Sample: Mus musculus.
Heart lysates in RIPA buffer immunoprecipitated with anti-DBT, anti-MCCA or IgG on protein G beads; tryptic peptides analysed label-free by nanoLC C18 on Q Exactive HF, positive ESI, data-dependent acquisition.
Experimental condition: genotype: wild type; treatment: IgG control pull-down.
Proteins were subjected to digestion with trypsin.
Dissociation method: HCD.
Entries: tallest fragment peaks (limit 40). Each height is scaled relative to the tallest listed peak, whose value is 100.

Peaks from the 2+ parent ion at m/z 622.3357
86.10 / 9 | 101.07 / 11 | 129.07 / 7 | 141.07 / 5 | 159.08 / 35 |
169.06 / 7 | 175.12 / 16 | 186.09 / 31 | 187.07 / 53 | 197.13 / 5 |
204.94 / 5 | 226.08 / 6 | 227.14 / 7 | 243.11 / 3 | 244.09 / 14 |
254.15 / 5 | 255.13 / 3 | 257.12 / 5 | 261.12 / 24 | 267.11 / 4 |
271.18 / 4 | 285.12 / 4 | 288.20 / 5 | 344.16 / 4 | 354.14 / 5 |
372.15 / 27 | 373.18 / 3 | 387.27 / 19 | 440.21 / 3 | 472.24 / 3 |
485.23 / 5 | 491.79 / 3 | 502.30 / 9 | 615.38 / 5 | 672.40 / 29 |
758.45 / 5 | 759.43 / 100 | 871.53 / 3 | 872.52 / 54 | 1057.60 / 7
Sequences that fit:
1) DAGQISGLN(+0.98)VLR - 0.99
Modified residues: deamidation on N9; Chemical formula: C52H90N16O19; Monoisotopic mass: 1242.6568 Da; Error: +0.0 ppm; Cleavages seen: 10 of 11; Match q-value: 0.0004; Protein: Stress-70 protein, mitochondrial (Hspa9, P38647); Protein positions: 207-218; Taxon: Mus musculus; Neutral mass: 1242.657 Da; Residues whose order the peaks leave open: D1-A2
Annotated peaks:
86.10 / 9 (Imm-L/I) | 101.07 / 11 (Imm-Q) | 129.07 / 7 (internal AG) | 141.07 / 5 (?) | 159.08 / 35 (a2) |
169.06 / 7 (b2-H2O) | 175.12 / 16 (y1) | 186.09 / 31 (internal GQ) | 187.07 / 53 (b2) | 197.13 / 5 (?) |
204.94 / 5 (?) | 226.08 / 6 (b3-H2O) | 227.14 / 7 (?) | 243.11 / 3 (?) | 244.09 / 14 (b3) |
254.15 / 5 (?) | 255.13 / 3 (?) | 257.12 / 5 (internal AGQ) | 261.12 / 24 (?) | 267.11 / 4 (?) |
271.18 / 4 (y2-NH3) | 285.12 / 4 (?) | 288.20 / 5 (y2) | 344.16 / 4 (a4) | 354.14 / 5 (b4-H2O) |
372.15 / 27 (b4) | 373.18 / 3 (?) | 387.27 / 19 (y3) | 440.21 / 3 (?) | 472.24 / 3 (?) |
485.23 / 5 (b5) | 491.79 / 3 (y9-H2O++) | 502.30 / 9 (y4) | 615.38 / 5 (y5) | 672.40 / 29 (y6) |
758.45 / 5 (?) | 759.43 / 100 (y7) | 871.53 / 3 (?) | 872.52 / 54 (y8) | 1057.60 / 7 (y10)